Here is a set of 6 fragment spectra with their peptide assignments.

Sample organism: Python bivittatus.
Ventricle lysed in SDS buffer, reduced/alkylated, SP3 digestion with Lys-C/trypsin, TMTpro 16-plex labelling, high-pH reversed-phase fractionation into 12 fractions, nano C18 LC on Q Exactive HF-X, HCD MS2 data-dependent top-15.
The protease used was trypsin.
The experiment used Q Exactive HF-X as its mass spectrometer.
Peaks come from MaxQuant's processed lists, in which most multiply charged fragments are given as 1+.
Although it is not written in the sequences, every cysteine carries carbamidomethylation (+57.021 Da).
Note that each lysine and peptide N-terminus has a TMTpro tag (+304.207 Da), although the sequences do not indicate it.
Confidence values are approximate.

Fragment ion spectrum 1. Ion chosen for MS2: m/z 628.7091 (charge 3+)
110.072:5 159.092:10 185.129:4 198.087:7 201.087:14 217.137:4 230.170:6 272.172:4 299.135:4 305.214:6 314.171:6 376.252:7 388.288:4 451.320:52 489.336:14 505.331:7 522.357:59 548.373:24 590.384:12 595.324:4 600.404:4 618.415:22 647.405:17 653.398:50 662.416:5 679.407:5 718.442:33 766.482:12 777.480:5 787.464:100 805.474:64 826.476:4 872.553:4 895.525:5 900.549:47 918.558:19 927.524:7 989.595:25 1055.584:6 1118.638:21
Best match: AITGASLAEIMAK
Conf.: confident, 99%
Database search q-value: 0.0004
Protein's organism: Python bivittatus
Order not fixed by the main ion series: none
Matched peaks: y1+ at 451.320 | y2+ at 522.357 | y3+ at 653.398 | y4+ at 766.482 | y5+ at 895.525 | b1+ at 376.252 | b2+ at 489.336 | b3+ at 590.384 | b4+ at 647.405 | b5+ at 718.442 | b6+ at 805.474 | b7+ at 918.558 | b8+ at 989.595 | b9+ at 1118.638 | y2-NH3+ at 505.331 | b6-H2O+ at 787.464 | b7-H2O+ at 900.549 | a6+ at 777.480 | internal LA at 185.129 | internal AE at 201.087 | internal LAE at 314.171 | cleaved tag at 305.214

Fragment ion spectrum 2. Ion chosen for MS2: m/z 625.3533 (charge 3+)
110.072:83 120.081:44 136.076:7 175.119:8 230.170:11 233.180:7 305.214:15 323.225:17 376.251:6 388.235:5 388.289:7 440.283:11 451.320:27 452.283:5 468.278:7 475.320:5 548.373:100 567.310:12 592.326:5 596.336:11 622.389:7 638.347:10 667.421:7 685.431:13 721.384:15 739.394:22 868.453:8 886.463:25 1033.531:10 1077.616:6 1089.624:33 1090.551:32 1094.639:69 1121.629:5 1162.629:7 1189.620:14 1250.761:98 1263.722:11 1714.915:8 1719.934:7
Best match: FDATFFGVHPK
Conf.: confident, 99%
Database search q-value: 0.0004
Protein's organism: Python bivittatus
Order not fixed by the main ion series: none
Matched peaks: y1+ at 451.320 | y2+ at 548.373 | y3+ at 685.431 | b1+ at 452.283 | b2+ at 567.310 | b3+ at 638.347 | b4+ at 739.394 | b5+ at 886.463 | b6+ at 1033.531 | b7+ at 1090.551 | b8+ at 1189.620 | y3-H2O+ at 667.421 | b4-H2O+ at 721.384 | b5-H2O+ at 868.453 | H immonium at 110.072 | F immonium at 120.081 | cleaved tag at 305.214

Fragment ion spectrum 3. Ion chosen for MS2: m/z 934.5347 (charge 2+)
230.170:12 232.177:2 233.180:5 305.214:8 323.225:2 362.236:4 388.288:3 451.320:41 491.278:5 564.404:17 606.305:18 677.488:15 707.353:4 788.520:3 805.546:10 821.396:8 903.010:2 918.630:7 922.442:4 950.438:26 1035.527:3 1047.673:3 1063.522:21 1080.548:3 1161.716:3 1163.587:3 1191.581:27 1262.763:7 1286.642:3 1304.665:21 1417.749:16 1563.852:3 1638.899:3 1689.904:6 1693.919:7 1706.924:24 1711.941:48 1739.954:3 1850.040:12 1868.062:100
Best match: GEDTNELQLIK
Conf.: confident, 99%
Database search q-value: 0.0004
Protein's organism: Python bivittatus
Order not fixed by the main ion series: none
Matched peaks: y1+ at 451.320 | y2+ at 564.404 | y3+ at 677.488 | y4+ at 805.546 | y5+ at 918.630 | y6+ at 1047.673 | y7+ at 1161.716 | y8+ at 1262.763 | b1+ at 362.236 | b2+ at 491.278 | b3+ at 606.305 | b4+ at 707.353 | b5+ at 821.396 | b6+ at 950.438 | b7+ at 1063.522 | b8+ at 1191.581 | b9+ at 1304.665 | b10+ at 1417.749 | y4-NH3+ at 788.520 | a6+ at 922.442 | a7+ at 1035.527 | a8+ at 1163.587 | precursor+ at 1868.062 | cleaved tag at 305.214

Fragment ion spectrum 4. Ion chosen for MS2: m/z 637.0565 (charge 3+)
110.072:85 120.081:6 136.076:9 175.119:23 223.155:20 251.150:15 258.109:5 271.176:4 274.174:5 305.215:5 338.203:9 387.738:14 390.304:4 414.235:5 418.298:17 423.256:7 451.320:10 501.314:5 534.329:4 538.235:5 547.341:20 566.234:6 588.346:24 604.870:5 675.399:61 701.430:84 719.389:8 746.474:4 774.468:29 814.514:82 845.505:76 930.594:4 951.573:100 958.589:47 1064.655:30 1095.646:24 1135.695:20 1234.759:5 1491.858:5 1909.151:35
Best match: IEQVAIHIISNVIR
Conf.: confident, 99%
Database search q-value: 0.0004
Protein's organism: Python bivittatus
Order not fixed by the main ion series: N11-I13
Matched peaks: y1+ at 175.119 | y4+ at 501.314 | y5+ at 588.346 | y6+ at 701.430 | y7+ at 814.514 | y8+ at 951.573 | y9+ at 1064.655 | y10+ at 1135.695 | y11+ at 1234.759 | y13+ at 1491.858 | b1+ at 418.298 | b2+ at 547.341 | b3+ at 675.399 | b4+ at 774.468 | b5+ at 845.505 | b6+ at 958.589 | b7+ at 1095.646 | b8++ at 604.870 | y2-NH3+ at 271.176 | a1+ at 390.304 | a4+ at 746.474 | a6+ at 930.594 | precursor+ at 1909.151 | internal IH-CO at 223.155 | internal IH at 251.150 | internal EQ at 258.109 | internal ISNV at 414.235 | H immonium at 110.072 | cleaved tag at 305.215

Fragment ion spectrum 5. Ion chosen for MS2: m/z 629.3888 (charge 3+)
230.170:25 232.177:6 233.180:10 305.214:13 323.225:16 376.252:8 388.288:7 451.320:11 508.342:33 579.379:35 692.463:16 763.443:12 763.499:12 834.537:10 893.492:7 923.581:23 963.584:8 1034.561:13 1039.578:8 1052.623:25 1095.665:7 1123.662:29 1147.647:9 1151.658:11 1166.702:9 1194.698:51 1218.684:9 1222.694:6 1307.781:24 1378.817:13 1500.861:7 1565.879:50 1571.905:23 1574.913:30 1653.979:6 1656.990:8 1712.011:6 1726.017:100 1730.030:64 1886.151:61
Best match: AKDEAALAGK
Conf.: confident, 99%
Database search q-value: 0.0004
Protein's organism: Python bivittatus
Order not fixed by the main ion series: K2-D3
Matched peaks: y1+ at 451.320 | y2+ at 508.342 | y3+ at 579.379 | y4+ at 692.463 | y5+ at 763.499 | y6+ at 834.537 | y7+ at 963.584 | b1+ at 376.252 | b3+ at 923.581 | b4+ at 1052.623 | b5+ at 1123.662 | b6+ at 1194.698 | b7+ at 1307.781 | b8+ at 1378.817 | a5+ at 1095.665 | a6+ at 1166.702 | precursor+ at 1886.151 | cleaved tag at 305.214

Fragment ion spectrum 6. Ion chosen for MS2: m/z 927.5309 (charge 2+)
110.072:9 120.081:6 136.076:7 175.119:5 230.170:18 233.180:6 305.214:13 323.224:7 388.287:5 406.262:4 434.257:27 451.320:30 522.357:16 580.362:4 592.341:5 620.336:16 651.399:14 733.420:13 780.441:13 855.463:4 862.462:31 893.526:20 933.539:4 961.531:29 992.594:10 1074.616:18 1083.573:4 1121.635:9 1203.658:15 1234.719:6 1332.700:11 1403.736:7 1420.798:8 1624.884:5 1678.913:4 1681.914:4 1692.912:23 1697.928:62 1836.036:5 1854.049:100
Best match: EWLEVLEEAK
Conf.: confident, 99%
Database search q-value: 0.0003
Protein's organism: Python bivittatus
Order not fixed by the main ion series: none
Matched peaks: y1+ at 451.320 | y2+ at 522.357 | y3+ at 651.399 | y4+ at 780.441 | y5+ at 893.526 | y6+ at 992.594 | y7+ at 1121.635 | y8+ at 1234.719 | y9+ at 1420.798 | b1+ at 434.257 | b2+ at 620.336 | b3+ at 733.420 | b4+ at 862.462 | b5+ at 961.531 | b6+ at 1074.616 | b7+ at 1203.658 | b8+ at 1332.700 | b9+ at 1403.736 | a1+ at 406.262 | a2+ at 592.341 | a5+ at 933.539 | precursor+ at 1854.049 | cleaved tag at 305.214